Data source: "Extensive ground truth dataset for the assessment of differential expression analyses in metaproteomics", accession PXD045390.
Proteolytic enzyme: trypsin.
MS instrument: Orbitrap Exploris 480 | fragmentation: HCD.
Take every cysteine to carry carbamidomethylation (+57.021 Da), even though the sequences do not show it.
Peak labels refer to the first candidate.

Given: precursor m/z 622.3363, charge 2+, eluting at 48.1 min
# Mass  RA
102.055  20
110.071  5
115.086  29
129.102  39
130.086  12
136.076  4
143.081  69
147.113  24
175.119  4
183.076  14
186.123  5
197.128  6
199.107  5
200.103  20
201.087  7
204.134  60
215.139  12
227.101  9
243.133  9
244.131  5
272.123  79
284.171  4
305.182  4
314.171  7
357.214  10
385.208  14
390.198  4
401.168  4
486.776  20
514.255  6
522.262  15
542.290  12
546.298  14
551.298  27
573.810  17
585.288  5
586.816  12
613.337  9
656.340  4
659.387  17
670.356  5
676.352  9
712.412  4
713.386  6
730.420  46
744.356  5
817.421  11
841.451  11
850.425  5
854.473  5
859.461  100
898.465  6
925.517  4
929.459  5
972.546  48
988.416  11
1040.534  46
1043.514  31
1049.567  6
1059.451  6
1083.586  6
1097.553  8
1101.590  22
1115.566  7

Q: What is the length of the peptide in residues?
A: A total of 12 residues.

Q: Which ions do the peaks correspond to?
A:
| m/z | ion |
|---|---|
| 147.113 | y1 |
| 204.134 | y2 |
| 390.198 | y4 |
| 546.298 | y5 |
| 659.387 | y6 |
| 730.420 | y7 |
| 859.461 | y8 |
| 972.546 | y9 |
| 486.776 | y9^2 |
| 1101.590 | y10 |
| 551.298 | y10^2 |
| 586.816 | y11^2 |
| 143.081 | b2 |
| 272.123 | b3 |
| 385.208 | b4 |
| 514.255 | b5 |
| 585.288 | b6 |
| 854.473 | b8 |
| 925.517 | b9 |
| 1040.534 | b10 |
| 1097.553 | b11 |
| 129.102 | y1-H2O |
| 130.086 | y1-NH3 |
| 186.123 | y2-H2O |
| 712.412 | y7-H2O |
| 841.451 | y8-H2O |
| 1083.586 | y10-H2O |
| 542.290 | y10-H2O^2 |
| 115.086 | a2 |
| 244.131 | a3 |
| 357.214 | a4 |
| 183.076 | AE-H2O internal |
| 201.087 | AE internal |
| 215.139 | EI-CO internal |
| 243.133 | EI internal |
| 314.171 | AEI internal |
| 102.055 | imm(E) |

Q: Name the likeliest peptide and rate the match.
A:
1) AAEIEALRADGK [0.99]

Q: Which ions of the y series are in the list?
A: y1, y2, y4, y5, y6, y7, y8, y9, y10 and y11.

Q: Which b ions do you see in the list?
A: b2, b3, b4, b5, b6, b8, b9, b10 and b11.

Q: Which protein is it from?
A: Hydroxyacylglutathione hydrolase (gloB, Q1MB56, Rhizobium johnstonii), residues 196 to 207 (other genes whose proteins hold it: 1).